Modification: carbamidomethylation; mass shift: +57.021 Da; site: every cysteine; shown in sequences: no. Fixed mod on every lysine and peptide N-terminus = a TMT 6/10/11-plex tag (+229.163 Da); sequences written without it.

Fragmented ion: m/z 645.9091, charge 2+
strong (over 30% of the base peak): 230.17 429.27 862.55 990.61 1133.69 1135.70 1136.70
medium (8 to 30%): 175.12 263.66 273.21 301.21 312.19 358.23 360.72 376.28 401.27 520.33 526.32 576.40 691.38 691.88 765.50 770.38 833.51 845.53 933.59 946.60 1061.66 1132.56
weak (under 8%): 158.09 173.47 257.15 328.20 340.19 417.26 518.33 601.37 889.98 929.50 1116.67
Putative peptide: AGAPPPLLLGR
Probability: 99%
Modifications: only the fixed ones; Calculated mass: 1289.8022 Da; Precursor error: +1.1 ppm; Intensity explained: 52%; Bonds covered: 7 of 10
Peak assignments:
* 158.09 = y1-NH3
* 175.12 = y1
* 230.17 = tag ion
* 273.21 = a1
* 301.21 = b1
* 328.20 = y3-NH3
* 358.23 = b2
* 401.27 = a3
* 429.27 = b3
* 518.33 = PPPLL internal
* 526.32 = b4
* 765.50 = y7
* 833.51 = b7
* 845.53 = y8-NH3
* 862.55 = y8
* 933.59 = y9
* 946.60 = b8
* 990.61 = y10

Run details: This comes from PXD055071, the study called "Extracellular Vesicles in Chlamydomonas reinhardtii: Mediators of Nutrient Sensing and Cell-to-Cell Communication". Source organism: Chlamydomonas reinhardtii. Recorded for this sample: material: extracellular vesicles from culture medium. Proteolytic enzyme: trypsin. Precursors were fragmented using HCD; instrument: Orbitrap Fusion.